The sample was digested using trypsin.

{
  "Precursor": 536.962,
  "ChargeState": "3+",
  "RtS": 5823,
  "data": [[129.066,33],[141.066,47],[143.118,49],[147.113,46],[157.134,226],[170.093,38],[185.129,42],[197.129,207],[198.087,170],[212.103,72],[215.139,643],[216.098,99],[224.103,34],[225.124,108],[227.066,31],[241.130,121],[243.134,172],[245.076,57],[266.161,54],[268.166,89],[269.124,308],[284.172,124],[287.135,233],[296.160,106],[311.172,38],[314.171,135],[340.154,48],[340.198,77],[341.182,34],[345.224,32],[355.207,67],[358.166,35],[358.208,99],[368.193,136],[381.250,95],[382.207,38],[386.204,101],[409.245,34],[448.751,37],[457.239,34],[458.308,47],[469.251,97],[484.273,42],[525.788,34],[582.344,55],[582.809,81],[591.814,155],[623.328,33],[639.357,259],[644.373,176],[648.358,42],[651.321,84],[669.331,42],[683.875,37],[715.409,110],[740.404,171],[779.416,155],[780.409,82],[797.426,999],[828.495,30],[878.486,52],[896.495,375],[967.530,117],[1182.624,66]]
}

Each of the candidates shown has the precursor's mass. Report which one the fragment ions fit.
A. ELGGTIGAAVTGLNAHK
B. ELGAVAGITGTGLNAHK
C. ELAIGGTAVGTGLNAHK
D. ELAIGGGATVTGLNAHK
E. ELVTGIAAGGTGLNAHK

Answer: C

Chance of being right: 99%
Fragment assignments:
147.113	y1 +K
284.172	y2 +H
355.207	y3 +A
469.251	y4 +N
639.357	y6 +GL
740.404	y7 +T
797.426	y8 +G
896.495	y9 +V
448.751	y9^2
967.530	y10 +A
1182.624	y13 +GGT
591.814	y13^2
648.358	y14^2 +I
683.875	y15^2 +A
243.134	b2 +EL
314.171	b3 +A
484.273	b5 +IG
266.161	y2-H2O
779.416	y8-H2O
878.486	y9-H2O
525.788	y11-H2O^2
582.809	y13-H2O^2
225.124	b2-H2O
296.160	b3-H2O
409.245	b4-H2O
215.139	a2
157.134	int LA-CO
185.129	int LA
198.087	int GGT-H2O
216.098	int GGT
287.135	int GGTA
386.204	int TGLN